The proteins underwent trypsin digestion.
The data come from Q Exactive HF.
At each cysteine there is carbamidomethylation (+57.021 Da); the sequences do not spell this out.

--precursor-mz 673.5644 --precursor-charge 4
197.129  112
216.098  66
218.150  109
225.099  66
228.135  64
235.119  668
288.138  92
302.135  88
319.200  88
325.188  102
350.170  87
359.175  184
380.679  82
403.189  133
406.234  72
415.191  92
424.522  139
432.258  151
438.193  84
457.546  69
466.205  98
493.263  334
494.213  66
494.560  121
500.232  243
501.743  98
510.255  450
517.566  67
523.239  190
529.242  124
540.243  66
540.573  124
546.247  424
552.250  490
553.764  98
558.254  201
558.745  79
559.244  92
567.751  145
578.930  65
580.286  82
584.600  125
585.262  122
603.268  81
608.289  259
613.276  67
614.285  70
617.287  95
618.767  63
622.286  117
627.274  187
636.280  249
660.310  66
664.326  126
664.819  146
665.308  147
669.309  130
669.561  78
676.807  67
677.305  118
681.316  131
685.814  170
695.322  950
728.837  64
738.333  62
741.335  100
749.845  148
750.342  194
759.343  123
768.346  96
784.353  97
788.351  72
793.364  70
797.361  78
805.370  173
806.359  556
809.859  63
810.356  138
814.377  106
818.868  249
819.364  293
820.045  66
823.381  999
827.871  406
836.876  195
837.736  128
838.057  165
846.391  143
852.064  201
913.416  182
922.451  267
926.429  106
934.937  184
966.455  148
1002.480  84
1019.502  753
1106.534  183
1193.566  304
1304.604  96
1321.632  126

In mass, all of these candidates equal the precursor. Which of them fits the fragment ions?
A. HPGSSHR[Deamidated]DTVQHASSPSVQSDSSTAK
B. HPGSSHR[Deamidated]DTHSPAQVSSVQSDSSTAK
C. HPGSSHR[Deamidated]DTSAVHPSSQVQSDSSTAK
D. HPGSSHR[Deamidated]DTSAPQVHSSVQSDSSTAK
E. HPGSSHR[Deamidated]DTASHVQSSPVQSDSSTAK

E

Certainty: fairly high
Assigned peaks: y8 823.381 | y7 695.322 | y10 1019.502 | b2 235.119 | y8-NH3 806.359 | y10++ 510.255 | b16-H2O++ 827.871 | y5 493.263 | y12 1193.566 | y9 922.451 | y6 608.289 | b12++ 636.280 | b14+++ 500.232 | b16+++ 558.254 | y25+++ 852.064 | b16++ 836.876 | b14++ 13C 750.342 | b12-H2O++ 627.274 | b18++ 934.937 | y11 1106.534 | y8-H2O 805.370 | b13++ 685.814 | y19++ 966.455 | b14++ 749.845 | b11++ 567.751 | b12+++ 424.522 | y8-H2O++ 403.189 | p-NH3++++ 669.309 | y13 1321.632 | b15+++ 529.242 | y7-H2O 677.305 | int PV 197.129 | y2 218.150 | b18-NH3++ 926.429 | y16-NH3++ 814.377 | int PVQ 325.188 | b14-NH3++ 741.335 | b5 466.205 | y10-NH3++ 501.743 | b15-H2O++ 784.353 | y13-NH3 1304.604 | b11-NH3++ 559.244 | b6++ 302.135 | y3 319.200 | b8++ 438.193 | y10-NH3 1002.480 | b7++ 380.679 | b6 603.268 | b11-H2O++ 558.745 | p-NH3++++ 13C 669.561 | y4 406.234 | b15++ 793.364 | b13+++ 457.546 | b13-H2O++ 676.807 | int SH 225.099 | int QS 216.098 | int VQ 228.135